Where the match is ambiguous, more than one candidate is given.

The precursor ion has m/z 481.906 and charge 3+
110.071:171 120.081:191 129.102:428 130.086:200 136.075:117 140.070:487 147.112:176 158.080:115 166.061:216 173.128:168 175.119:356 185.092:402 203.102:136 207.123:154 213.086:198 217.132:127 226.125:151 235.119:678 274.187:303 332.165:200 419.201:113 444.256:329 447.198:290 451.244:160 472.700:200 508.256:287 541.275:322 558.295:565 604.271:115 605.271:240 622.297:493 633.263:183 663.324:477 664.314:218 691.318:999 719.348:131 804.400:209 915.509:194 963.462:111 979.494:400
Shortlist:
- ETPHPFINSM(+15.99)VR (confidence 90%)
Mods: oxidation on M10 | Calculated monoisotopic mass: 1442.6976 Da | Intensity explained: 44% | Taxon: Bacillus atrophaeus | Precursor neutral mass: 1442.696 Da
Interpreted peaks:
ion	m/z
y1 +R	175.119
y2 +V	274.187
y4 +SM(+15.99)	508.256
y5 +N	622.297
y8 +PFI	979.494
y4-CH4SO	444.256
y5-NH3	605.271
y8-CH4SO	915.509
b2-H2O	213.086
b4-H2O	447.198
b6-H2O	691.318
b7-H2O	804.400
a2	203.102
imm(H)	110.071
imm(F)	120.081

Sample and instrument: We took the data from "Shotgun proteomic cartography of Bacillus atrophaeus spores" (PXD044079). Origin (species): Bacillus atrophaeus ATCC 9372. Sample details: strain: ATCC 9372; material: spores; extract: SDS-PAGE single band, trypsin digest. Protease used: trypsin. The data come from Q Exactive HF.